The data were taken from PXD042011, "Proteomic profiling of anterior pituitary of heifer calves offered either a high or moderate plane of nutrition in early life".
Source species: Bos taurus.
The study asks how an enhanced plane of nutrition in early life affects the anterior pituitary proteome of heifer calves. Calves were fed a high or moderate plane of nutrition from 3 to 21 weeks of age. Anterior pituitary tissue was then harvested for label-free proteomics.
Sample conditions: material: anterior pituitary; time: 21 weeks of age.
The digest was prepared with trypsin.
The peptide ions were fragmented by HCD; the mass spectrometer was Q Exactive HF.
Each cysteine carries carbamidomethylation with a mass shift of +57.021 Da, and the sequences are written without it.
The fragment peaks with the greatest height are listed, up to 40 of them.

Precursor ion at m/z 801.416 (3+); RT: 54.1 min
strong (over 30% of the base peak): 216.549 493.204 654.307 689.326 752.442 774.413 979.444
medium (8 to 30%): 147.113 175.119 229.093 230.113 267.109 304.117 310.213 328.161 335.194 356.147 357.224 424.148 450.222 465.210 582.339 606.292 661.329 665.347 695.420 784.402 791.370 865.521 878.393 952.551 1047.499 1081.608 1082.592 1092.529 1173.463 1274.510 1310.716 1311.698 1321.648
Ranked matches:
  RSLPAGLGLSETQITSHGFDSTK (99%)
Molecular formula: C103H168N30O36
Intensity explained: 45%
Backbone bonds with an ion: 15 of 22
Organism: Bos taurus
Order not fixed by the main ion series: R1-L3, P4-G6, T12-Q13, G18-F19, S21-T22
Labelled peaks: 147.113 -> y1 | 230.113 -> internal TQ | 304.117 -> internal DST | 335.194 -> y3 | 357.224 -> b3 | 450.222 -> y4 | 582.339 -> b6 | 654.307 -> y6 | 661.329 -> y12++ | 695.420 -> b7 | 752.442 -> b8 | 791.370 -> y7 | 865.521 -> b9 | 878.393 -> y8 | 952.551 -> b10 | 979.444 -> y9 | 1081.608 -> b11 | 1092.529 -> y10 | 1310.716 -> b13 | 1321.648 -> y12